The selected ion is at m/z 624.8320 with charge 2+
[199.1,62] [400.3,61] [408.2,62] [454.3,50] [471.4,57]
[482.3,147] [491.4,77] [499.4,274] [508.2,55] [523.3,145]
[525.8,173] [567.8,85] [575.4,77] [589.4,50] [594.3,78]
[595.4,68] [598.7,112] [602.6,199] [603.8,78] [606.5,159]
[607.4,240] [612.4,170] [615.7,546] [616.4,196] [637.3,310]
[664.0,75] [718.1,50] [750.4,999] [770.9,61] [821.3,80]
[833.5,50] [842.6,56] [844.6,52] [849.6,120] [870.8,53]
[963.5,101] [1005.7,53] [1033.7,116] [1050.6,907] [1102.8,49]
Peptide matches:
1. VVSNVLNDFNK: 99%
Mods: none; Formula: C55H89N15O18; Intensity explained: 66%; Bonds covered: 8 of 10; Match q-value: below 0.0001; Protein match: Type VII secretion system accessory factor EsaA (esaA, P0C049); Neutral mass: 1247.649 Da
Fragment assignments:
750.4	y6
1050.6	y9
615.7	p-H2O(2+)
637.3	y5
499.4	b5
525.8	y9(2+)
612.4	b6
482.3	b5-NH3 or y8(2+)
523.3	y4
849.6	y7
963.5	y8
575.4	y10(2+)
408.2	y3
199.1	b2
400.3	b4
471.4	a5

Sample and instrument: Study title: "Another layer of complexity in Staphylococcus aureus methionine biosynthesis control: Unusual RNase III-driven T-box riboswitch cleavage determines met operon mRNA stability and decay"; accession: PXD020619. The analysed material came from Staphylococcus aureus subsp. aureus str. Newman. Sample conditions: strain: Newman; material: cells; medium: chemically defined medium without methionine; treatment: methionine addition after methionine deprivation; dose: 10 mM methionine; time: 240 min after methionine addition; method: Orbitrap Elite, label-free. Protease: trypsin. The method of fragmentation was CID. Fragment masses are of low resolution, good to about 0.5 m/z.